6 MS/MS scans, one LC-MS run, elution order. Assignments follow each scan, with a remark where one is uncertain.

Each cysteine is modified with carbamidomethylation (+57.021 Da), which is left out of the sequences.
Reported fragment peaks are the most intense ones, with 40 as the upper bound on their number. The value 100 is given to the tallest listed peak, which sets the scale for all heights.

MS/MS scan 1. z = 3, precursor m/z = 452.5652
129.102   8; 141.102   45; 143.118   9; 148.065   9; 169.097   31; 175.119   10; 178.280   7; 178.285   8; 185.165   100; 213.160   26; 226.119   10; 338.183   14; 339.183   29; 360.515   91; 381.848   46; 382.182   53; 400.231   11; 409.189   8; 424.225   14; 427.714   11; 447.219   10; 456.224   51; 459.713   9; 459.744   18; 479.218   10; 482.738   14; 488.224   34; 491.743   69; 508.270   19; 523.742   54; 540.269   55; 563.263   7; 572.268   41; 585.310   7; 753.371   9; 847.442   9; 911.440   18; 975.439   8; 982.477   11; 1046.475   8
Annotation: 175.119 [y(1)]; 185.165 [a(2)]; 213.160 [b(2)]; 226.119 [int PAG]; 338.183 [y(2)]; 381.848 [y(10)³⁺]; 382.182 [y(10)³⁺ M+1]; 409.189 [y(6)²⁺]; 427.714 [y(7)-CH4SO²⁺]; 456.224 [y(8)-CH4SO²⁺]; 459.713 [y(7)²⁺]; 479.218 [y(8)-H2O²⁺]; 488.224 [y(8)²⁺]; 491.743 [y(9)-CH4SO²⁺]; 523.742 [y(9)²⁺]; 540.269 [y(10)-CH4SO²⁺]; 563.263 [y(10)-H2O²⁺]; 572.268 [y(10)²⁺]; 753.371 [y(6)-CH4SO]; 911.440 [y(8)-CH4SO]; 975.439 [y(8)]; 982.477 [y(9)-CH4SO]; 1046.475 [y(9)]
Match: LVPAGTGM[+15.9949]M[+15.9949]KYR [near certain, 99%]

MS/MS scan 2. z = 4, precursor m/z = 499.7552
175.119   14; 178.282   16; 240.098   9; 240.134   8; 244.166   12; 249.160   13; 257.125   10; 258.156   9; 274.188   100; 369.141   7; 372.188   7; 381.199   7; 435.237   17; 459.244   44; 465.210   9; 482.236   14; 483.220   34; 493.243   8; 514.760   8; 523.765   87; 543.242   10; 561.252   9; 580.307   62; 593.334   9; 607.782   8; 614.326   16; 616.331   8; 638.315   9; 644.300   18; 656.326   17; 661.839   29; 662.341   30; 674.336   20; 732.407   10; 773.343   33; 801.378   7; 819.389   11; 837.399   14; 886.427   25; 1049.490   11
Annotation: 175.119 [y(1)]; 240.134 [b(2)-H2O]; 274.188 [y(2)]; 372.188 [y(3)-NH3]; 381.199 [y(6)²⁺]; 459.244 [y(8)²⁺]; 514.760 [y(9)-H2O²⁺]; 523.765 [y(9)²⁺]; 543.242 [b(5)-H2O]; 561.252 [b(5)]; 580.307 [y(10)²⁺]; 656.326 [b(6)-H2O]; 674.336 [b(6)]; 819.389 [b(7)-H2O]; 837.399 [b(7)]
Match: EKTDSLYIEGVSERDVR [near certain, 99%]

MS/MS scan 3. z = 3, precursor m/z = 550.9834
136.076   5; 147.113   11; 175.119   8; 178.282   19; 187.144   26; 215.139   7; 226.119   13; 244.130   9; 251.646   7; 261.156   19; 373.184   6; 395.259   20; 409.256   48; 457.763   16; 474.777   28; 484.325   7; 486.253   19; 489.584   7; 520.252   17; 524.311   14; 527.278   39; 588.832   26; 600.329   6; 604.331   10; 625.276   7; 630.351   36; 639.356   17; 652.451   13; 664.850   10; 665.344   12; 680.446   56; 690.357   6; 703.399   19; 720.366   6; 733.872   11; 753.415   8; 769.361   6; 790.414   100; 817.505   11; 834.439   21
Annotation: 147.113 [y(1)]; 187.144 [a(2)]; 215.139 [b(2)]; 244.130 [y(2)-NH3]; 261.156 [y(2)]; 409.256 [b(7)²⁺]; 474.777 [b(8)²⁺]; 484.325 [b(4)]; 486.253 [y(8)²⁺]; 524.311 [b(9)²⁺]; 527.278 [y(9)-NH3²⁺]; 588.832 [b(10)²⁺]; 604.331 [y(5)]; 630.351 [b(11)-H2O²⁺]; 639.356 [b(11)²⁺]; 652.451 [a(6)]; 680.446 [b(6)]; 703.399 [y(6)]; 817.505 [b(7)]; 834.439 [y(7)]
Match: TIRIPVHMVETINK [near certain, 99%]

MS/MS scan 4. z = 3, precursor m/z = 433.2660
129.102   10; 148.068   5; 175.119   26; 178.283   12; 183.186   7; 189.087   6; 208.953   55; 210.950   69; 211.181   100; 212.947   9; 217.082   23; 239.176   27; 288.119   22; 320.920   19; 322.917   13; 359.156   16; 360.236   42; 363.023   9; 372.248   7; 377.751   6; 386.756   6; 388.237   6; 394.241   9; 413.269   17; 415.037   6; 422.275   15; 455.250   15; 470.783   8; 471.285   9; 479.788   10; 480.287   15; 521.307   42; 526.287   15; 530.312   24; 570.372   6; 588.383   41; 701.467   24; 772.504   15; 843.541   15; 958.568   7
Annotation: 175.119 [y(1)]; 377.751 [y(7)-H2O²⁺]; 386.756 [y(7)²⁺]; 526.287 [b(5)]; 570.372 [y(5)-H2O]; 588.383 [y(5)]; 701.467 [y(6)]; 772.504 [y(7)]
Match: [-17.0265]-QSLTIAILKATR [very likely, 90%]

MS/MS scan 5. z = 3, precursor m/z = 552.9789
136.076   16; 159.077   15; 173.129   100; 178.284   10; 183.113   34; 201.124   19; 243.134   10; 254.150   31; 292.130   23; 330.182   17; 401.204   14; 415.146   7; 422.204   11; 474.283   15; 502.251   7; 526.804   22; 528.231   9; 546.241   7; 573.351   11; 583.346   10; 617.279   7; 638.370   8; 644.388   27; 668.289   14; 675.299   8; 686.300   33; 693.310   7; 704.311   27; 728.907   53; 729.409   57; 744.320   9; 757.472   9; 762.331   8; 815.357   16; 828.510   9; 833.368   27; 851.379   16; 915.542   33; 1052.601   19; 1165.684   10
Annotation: 136.076 [imm(Y)]; 159.077 [int SA]; 173.129 [a(2)]; 183.113 [b(2)-H2O]; 201.124 [b(2)]; 292.130 [int YQ]; 474.283 [y(3)]; 526.804 [y(9)²⁺]; 573.351 [y(4)]; 583.346 [y(10)²⁺]; 638.370 [y(11)-H2O²⁺]; 644.388 [y(5)]; 728.907 [y(12)²⁺]; 729.409 [y(12)²⁺ M+1]; 757.472 [y(6)]; 828.510 [y(7)]; 915.542 [y(8)]; 1052.601 [y(9)]; 1165.684 [y(10)]
Match: SLYQIHSAIAVWLR [near certain, 99%]

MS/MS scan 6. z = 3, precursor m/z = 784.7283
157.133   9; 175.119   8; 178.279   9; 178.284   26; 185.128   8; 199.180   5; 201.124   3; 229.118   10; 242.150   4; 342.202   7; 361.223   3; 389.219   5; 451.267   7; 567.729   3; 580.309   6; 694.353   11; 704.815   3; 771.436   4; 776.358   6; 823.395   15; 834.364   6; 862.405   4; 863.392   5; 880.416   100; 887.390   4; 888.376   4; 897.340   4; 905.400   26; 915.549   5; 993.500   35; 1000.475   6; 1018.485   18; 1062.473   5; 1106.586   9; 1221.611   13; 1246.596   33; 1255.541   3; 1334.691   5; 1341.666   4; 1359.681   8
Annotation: 157.133 [a(2)]; 175.119 [y(1)]; 185.128 [b(2)]; 201.124 [int ID-CO]; 229.118 [int ID]; 242.150 [b(3)]; 342.202 [int IID]; 361.223 [a(4)]; 389.219 [b(4)]; 451.267 [y(3)]; 580.309 [y(4)]; 694.353 [y(5)]; 776.358 [b(8)]; 823.395 [y(6)]; 862.405 [y(7)-H2O]; 863.392 [y(7)-NH3]; 880.416 [y(7)]; 887.390 [b(9)-H2O]; 888.376 [b(9)-NH3]; 905.400 [b(9)]; 993.500 [y(8)]; 1000.475 [b(10)-H2O]; 1018.485 [b(10)]; 1106.586 [y(9)]; 1221.611 [y(10)]; 1246.596 [b(12)]; 1334.691 [y(11)]; 1341.666 [b(13)-H2O]; 1359.681 [b(13)]
Match: ALGFGSDQEIIDLIGENEYLR [toss-up, 50%]; or ALGFGSDQEILDLIGENEYLR [toss-up, 50%]
The I/L forms fit the peaks equally well.

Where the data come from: Crosslinking mass spectrometry was used to probe how binding of the delta subunit and HelD reshapes Bacillus subtilis RNA polymerase. RNAP purified from a helD/rpoE deletion strain was assembled alone, with delta, with HelD, or with both. Each complex was crosslinked with sulfo-SDA and analysed unfractionated and as size-exclusion fractions enriched for crosslinked peptides. Sample conditions: organism: Bacillus subtilis; material: purified RNA polymerase complex; genotype: RNAP from helD and rpoE (delta) deletion strain; treatment: none (RNAP alone); extract: SEC-enriched crosslinked peptides; fraction: SEC fraction 9. Proteins were proteolysed with trypsin. Acquisition was done on Orbitrap Fusion Lumos.